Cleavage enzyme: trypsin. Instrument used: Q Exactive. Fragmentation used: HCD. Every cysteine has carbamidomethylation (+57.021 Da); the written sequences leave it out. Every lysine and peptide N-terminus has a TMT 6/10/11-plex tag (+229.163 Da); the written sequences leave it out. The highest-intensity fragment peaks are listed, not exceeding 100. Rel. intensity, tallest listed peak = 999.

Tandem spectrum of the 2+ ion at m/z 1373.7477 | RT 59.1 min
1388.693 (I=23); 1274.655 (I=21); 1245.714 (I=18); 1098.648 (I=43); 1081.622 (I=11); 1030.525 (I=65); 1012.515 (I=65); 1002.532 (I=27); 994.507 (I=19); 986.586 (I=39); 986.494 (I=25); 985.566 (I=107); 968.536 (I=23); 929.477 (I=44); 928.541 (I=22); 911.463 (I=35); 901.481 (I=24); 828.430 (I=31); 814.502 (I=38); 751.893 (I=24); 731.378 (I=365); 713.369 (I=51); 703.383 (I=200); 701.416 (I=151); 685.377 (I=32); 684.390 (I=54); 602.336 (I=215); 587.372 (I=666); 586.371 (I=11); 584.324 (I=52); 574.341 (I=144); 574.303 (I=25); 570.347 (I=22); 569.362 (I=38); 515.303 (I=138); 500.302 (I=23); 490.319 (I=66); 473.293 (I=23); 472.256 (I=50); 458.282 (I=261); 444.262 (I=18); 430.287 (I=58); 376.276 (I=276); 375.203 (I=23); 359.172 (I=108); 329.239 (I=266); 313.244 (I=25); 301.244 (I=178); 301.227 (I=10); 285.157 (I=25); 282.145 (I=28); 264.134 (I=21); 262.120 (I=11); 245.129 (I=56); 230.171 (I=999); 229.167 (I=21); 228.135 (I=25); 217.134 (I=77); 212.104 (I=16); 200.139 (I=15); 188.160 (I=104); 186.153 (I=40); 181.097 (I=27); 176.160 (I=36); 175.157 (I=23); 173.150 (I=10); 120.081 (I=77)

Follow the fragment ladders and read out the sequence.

Since the precursor at m/z 1373.7477 has charge 2+, its neutral mass is 2745.481 Da.

y ions in order from the C-terminus, measured from water plus a proton (19.018):
y1 376.276: +357.258 = K(+229.16)
y2 490.319: +114.043 = N
y3 587.372: +97.053 = P
y4 701.416: +114.044 = N
y5 814.502: +113.086 = L/I
y6 928.541: +114.039 = N
y7 985.566: +57.025 = G
y8 1098.648: +113.082 = L/I
y9 1245.714: +147.066 = F
Last y ion to whole peptide (MH+): 1500.77 = residues not identified by this step

b ions in order from the N-terminus, measured from a proton (1.007):
b1 329.239: +328.232 = V with the terminal +229.16
b2 458.282: +129.043 = E
b3 515.303: +57.021 = G
b4 602.336: +87.033 = S
b5 731.378: +129.042 = E
b6 828.430: +97.052 = P
b7 929.477: +101.047 = T
b8 1030.525: +101.048 = T
b10 1274.655: +244.130 = maybe F + P, or L/I + M; order not shown
b11 1388.693: +114.038 = N

Across the two ladders, b 1388.693 to the complement of y 1245.714: 113.09 = L/I

That gives VEGSEPTT(244.130 Da)NLFLGNLNPNK; these steps do not settle the rest. I and L are not distinguished.

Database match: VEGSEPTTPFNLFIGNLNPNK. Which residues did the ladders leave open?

Gap 244.130 -> PF (244.121)
The whole peptide comes to 2745.474 Da, against 2745.481 measured.

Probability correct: 0.99
Assigned peaks:
- 120.081: immonium F
- 200.139: internal-NL-28
- 212.104: internal-NP
- 217.134: internal-PF-28
- 228.135: internal-NL
- 230.171: intact tag
- 245.129: internal-PF
- 262.120: internal-FN
- 285.157: internal-IGN
- 301.244: a1
- 329.239: b1
- 359.172: internal-PFN
- 375.203: internal-FNL
- 376.276: y1
- 430.287: a2
- 458.282: b2
- 472.256: internal-PFNL
- 473.293: y2-17
- 490.319: y2
- 515.303: b3
- 569.362: y3-18
- 570.347: y3-17
- 574.341: a4
- 584.324: b4-18
- 587.372: y3
- 602.336: b4
- 684.390: y4-17
- 701.416: y4
- 703.383: a5
- 713.369: b5-18
- 731.378: b5
- 814.502: y5
- 828.430: b6
- 901.481: a7
- 911.463: b7-18
- 928.541: y6
- 929.477: b7
- 968.536: y7-17
- 985.566: y7
- 1002.532: a8
- 1012.515: b8-18
- 1030.525: b8
- 1081.622: y8-17
- 1098.648: y8
- 1245.714: y9
- 1274.655: b10
- 1388.693: b11